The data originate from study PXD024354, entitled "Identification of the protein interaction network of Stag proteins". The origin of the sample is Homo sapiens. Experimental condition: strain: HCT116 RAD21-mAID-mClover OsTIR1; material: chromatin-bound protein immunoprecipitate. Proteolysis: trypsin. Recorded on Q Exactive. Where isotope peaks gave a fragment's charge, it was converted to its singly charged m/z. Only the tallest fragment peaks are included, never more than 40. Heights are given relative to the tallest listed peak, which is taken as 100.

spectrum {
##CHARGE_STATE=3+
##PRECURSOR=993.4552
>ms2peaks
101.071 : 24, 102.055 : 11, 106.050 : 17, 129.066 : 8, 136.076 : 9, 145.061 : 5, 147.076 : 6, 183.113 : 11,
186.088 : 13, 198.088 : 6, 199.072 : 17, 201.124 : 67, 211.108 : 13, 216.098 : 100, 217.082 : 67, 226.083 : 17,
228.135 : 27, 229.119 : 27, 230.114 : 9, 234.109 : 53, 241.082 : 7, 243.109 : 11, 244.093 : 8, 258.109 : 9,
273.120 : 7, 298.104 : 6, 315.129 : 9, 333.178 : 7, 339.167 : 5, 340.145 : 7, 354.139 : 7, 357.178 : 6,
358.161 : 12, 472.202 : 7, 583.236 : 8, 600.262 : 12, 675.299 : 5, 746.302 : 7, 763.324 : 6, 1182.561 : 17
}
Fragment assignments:
106.05	y1 +S
234.11	y2 +Q
333.18	y3 +V
229.12	b2 +DI
358.16	b3 +E
472.20	b4 +N
600.26	b5 +Q
763.32	b6 +Y
216.10	y2-18
217.08	y2-17
211.11	b2-18
583.24	b5-17
746.30	b6-17
201.12	a2
145.06	SG internal
186.09	GQ internal
226.08	EN-18 internal
228.14	VQ internal
230.11	TQ internal
243.11	NQ internal
244.09	EN internal
258.11	QE internal
273.12	SGQ internal
315.13	GQE internal
339.17	IEN-18 internal
357.18	IEN internal
101.07	imm. Q
102.06	imm. E
136.08	imm. Y
Ranking:
1. DIENQYETQITQIEHEVSSSGQEVQS 90%
Mods: none
Monoisotopic mass: 2977.3425 Da
Precursor error: +0.4 ppm
Matched intensity: 85%
Bonds covered: 8 of 25
Source protein: Keratin, type I cytoskeletal 9 (KRT9, P35527)
Taxon: Homo sapiens
Residues the ladder does not order: D1-I2, E7-E23